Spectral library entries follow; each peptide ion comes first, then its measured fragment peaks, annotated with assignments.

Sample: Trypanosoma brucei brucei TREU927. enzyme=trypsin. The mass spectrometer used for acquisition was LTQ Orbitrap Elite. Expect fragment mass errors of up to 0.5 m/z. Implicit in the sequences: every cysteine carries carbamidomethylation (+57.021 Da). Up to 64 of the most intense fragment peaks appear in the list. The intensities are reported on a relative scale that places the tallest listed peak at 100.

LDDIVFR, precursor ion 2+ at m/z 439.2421
175.13	7	y1
183.11	5	?
185.19	2	?
187.15	3	?
201.22	5	a2
229.06	22	b2
230.08	3	?
231.14	2	?
237.18	2	?
258.23	7	?
259.13	3	?
283.08	2	?
296.02	2	?
298.15	4	?
299.18	2	?
316.19	5	a3
322.24	39	y2
323.24	3	?
324.23	3	?
325.43	2	?
326.20	5	b3-H2O
341.26	6	?
342.19	4	?
344.13	49	b3
345.21	3	?
352.42	2	?
393.17	5	?
394.50	4	?
403.49	4	?
411.22	40	?
412.27	10	?
417.81	2	?
420.36	7	?
421.30	100	y3
422.30	19	y3 isotope
425.24	6	?
426.84	2	?
429.12	26	?
430.33	33	precursor-H2O 2+
432.66	4	?
433.49	3	?
457.27	15	b4
458.30	4	b4 isotope
494.69	2	?
502.84	2	?
510.43	3	?
517.24	2	?
528.27	4	?
534.38	36	y4
535.46	16	y4 isotope
538.44	4	?
556.33	8	b5
592.85	2	?
601.27	7	?
617.37	4	?
618.49	11	?
619.48	5	?
649.46	35	y5
650.46	9	y5 isotope
685.43	3	b6-H2O
703.43	3	b6
746.50	2	y6-H2O
764.43	40	y6
765.52	15	y6 isotope
Est. probability: 0.99